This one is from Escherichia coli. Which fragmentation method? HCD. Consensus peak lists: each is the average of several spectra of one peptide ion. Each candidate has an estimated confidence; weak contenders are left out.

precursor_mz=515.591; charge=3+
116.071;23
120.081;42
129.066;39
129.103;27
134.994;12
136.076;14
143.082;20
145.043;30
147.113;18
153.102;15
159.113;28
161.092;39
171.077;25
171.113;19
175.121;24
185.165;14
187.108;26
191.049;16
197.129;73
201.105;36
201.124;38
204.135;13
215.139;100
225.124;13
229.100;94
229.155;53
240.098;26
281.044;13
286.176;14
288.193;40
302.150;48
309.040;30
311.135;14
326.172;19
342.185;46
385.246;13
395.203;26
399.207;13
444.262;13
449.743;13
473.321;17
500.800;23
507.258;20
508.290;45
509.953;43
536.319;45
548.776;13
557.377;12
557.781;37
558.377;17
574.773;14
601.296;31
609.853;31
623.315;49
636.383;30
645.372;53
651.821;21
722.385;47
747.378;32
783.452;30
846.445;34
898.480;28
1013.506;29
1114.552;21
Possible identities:
  EITSTDDFYRLGK | near certain, 99%
Elemental formula: C68H105N17O24; Monoisotopic mass: 1543.7518 Da; Matched intensity: 31%; Bond coverage: 11 of 12; From protein: Pyruvate kinase I (pykF, P0AD61); Residues: 422-434; Residues the ladder does not order: E1-I2
Annotated peaks:
a2+	215.139
F immonium	120.081
y9++	557.781
y10++	601.296
y5+	636.383
y6+	783.452
y8+	1013.506
y3++	159.113
y7+	898.480
y1-H2O+	129.103
y2-NH3+	187.108
y9+	1114.552
y11++	651.821
y8++	507.258
b3-H2O+	326.172
y1+	147.113
y4+	473.321
Y immonium	136.076
y2+	204.135
b2-H2O+	225.124
y9-H2O++	548.776
y7++	449.743